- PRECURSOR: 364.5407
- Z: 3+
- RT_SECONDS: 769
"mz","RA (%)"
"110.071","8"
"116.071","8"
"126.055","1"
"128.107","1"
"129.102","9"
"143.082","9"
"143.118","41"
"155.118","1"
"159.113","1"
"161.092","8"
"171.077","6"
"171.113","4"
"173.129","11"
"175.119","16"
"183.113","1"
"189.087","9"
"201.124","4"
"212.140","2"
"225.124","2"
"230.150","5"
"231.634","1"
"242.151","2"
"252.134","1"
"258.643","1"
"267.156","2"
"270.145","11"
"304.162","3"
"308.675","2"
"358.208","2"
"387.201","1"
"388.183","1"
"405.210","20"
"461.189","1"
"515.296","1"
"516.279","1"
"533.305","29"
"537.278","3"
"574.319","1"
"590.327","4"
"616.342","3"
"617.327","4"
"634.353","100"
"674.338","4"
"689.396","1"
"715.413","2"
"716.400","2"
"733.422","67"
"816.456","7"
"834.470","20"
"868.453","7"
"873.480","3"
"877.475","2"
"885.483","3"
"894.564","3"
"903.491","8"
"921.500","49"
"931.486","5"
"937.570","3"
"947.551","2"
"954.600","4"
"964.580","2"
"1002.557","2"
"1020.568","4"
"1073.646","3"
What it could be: {"AVSTVTKTER": "confident, 99%"}
Elemental formula: C45H82N14O17
Precursor error: +1.9 ppm
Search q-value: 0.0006
Protein: Smoothelin (SMTN, P53814)
Residues: 662-671
Precursor neutral mass: 1090.600 Da
Stretches of unproven order: none
Annotated peaks: a2 at 143.12 | ST-CO internal at 161.09 | ST-H2O internal at 171.08 | b2 at 171.11 | TV-CO internal at 173.13 | y1 at 175.12 | TV-H2O internal at 183.11 | ST internal at 189.09 | TV internal at 201.12 | a3 at 230.15 | y4-NH3++ at 258.64 | y4++ at 267.16 | y2 at 304.16 | y5-H2O++ at 308.68 | y6-H2O++ at 358.21 | y3-H2O at 387.20 | y3-NH3 at 388.18 | y3 at 405.21 | y4-H2O at 515.30 | y4-NH3 at 516.28 | y4 at 533.31 | y5-H2O at 616.34 | y5-NH3 at 617.33 | y5 at 634.35 | y6-H2O at 715.41 | y6-NH3 at 716.40 | y6 at 733.42 | y7-H2O at 816.46 | y7 at 834.47 | y8-H2O at 903.49 | y8 at 921.50 | y9-H2O at 1002.56 | y9 at 1020.57

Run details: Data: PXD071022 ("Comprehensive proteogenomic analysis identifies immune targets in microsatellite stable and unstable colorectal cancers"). The sample is from Homo sapiens. Recorded for this sample: material: primary tumor tissue (colon); clinical group: colorectal adenocarcinoma; extract: HLA class I peptides (W6/32 immunoprecipitation). The samples were not digested with a protease. The mass spectrometer was Orbitrap Ascend.